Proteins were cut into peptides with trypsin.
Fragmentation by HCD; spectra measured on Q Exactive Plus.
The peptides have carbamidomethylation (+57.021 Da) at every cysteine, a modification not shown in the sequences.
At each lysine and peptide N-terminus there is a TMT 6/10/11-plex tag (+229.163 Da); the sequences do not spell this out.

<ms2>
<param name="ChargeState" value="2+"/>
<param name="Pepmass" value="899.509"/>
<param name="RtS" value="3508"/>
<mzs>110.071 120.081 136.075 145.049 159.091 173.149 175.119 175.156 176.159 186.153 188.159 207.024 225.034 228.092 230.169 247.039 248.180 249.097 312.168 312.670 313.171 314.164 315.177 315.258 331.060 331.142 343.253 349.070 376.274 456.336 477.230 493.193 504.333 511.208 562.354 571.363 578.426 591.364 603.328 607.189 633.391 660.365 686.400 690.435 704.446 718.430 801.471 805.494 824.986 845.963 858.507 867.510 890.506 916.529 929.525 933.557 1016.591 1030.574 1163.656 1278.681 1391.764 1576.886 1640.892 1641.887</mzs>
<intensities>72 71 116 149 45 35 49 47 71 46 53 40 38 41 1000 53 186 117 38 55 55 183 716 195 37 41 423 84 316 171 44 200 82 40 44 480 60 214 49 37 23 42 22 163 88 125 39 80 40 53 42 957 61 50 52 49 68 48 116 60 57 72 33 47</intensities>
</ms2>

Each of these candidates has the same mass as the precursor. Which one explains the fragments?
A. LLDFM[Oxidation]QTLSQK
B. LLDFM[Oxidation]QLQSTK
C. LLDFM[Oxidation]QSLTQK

Best fit: A
The b and y ion matches total 10 for A, 7 for B and 8 for C.

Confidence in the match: secure
Peak annotations: 376.274 [y1]; 504.333 [y2]; 591.364 [y3]; 704.446 [y4]; 805.494 [y5]; 933.557 [y6]; 343.253 [b1]; 456.336 [b2]; 571.363 [b3]; 718.430 [b4]; 916.529 [y6-17]; 1016.591 [y7-64]; 1163.656 [y8-64]; 1278.681 [y9-64]; 1391.764 [y10-64]; 801.471 [b5-64]; 929.525 [b6-64]; 1030.574 [b7-64]; 315.258 [a1]; 690.435 [a4]; 867.510 [prec-64^2]; 890.506 [prec-18^2]; 120.081 [F immonium]; 230.169 [intact tag]